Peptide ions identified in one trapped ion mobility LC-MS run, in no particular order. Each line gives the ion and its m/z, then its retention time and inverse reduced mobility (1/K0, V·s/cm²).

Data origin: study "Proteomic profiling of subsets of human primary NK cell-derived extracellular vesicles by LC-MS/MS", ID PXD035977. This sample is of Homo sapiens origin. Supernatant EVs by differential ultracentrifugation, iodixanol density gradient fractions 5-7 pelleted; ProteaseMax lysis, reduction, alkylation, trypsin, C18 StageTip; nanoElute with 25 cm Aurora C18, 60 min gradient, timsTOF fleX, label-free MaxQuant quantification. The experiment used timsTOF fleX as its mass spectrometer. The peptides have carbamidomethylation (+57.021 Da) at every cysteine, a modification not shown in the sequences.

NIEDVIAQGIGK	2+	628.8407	34.1	0.931
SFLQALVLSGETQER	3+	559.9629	43.1	0.875
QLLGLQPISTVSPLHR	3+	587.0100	35.5	0.882
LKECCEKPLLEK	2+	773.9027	9.5	1.045
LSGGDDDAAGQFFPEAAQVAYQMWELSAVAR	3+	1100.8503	64.5	1.233
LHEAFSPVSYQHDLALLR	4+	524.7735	32.5	0.859
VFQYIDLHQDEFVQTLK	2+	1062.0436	40.1	1.229
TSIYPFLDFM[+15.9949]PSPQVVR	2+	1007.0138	50.5	1.187
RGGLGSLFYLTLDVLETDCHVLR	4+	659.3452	59.0	0.930
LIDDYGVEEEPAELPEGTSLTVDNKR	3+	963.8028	33.7	1.157
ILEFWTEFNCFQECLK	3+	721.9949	57.0	0.944
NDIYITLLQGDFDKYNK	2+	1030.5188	42.3	1.209
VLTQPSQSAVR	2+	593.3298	11.1	0.886
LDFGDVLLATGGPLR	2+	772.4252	52.9	1.040
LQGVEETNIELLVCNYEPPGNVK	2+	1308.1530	45.3	1.275
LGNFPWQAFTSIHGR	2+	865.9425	39.9	1.089
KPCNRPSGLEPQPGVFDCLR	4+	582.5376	23.7	0.900